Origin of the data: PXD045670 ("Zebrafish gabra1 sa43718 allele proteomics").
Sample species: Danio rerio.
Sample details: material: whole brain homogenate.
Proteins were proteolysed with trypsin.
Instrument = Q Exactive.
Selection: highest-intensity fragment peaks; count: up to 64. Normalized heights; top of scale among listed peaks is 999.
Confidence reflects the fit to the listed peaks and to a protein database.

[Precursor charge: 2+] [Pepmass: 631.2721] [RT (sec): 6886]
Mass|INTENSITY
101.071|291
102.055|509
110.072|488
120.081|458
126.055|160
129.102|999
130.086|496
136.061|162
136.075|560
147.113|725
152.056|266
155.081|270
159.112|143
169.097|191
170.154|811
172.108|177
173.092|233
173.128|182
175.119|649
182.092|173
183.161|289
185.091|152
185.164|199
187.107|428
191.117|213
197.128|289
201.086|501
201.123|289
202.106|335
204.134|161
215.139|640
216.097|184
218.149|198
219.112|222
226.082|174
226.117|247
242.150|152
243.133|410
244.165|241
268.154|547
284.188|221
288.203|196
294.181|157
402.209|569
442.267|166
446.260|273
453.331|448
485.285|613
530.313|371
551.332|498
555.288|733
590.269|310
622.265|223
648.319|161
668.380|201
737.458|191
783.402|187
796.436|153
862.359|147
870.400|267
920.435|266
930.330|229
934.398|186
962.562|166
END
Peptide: QAAEEEM(+15.99)YFK
How sure: 0.90
Next best: none found
Modified residues: oxidation on M7; Molecular formula: C55H80N12O20S; Monoisotopic mass: 1260.5333 Da; Precursor error: -2.9 ppm; Share of listed intensity explained: 24%; Bond coverage: 3 of 9; Taxon: Danio rerio; Measured neutral mass: 1260.530 Da
Assignments:
ion	m/z
a1	101.071
immonium E	102.055
immonium F	120.081
y1-H2O	129.102
y1-NH3	130.086
immonium Y	136.075
y1	147.113
a2	172.108
b2-H2O	182.092
y2	294.181
precursor-H2O^2	622.265
y6	862.359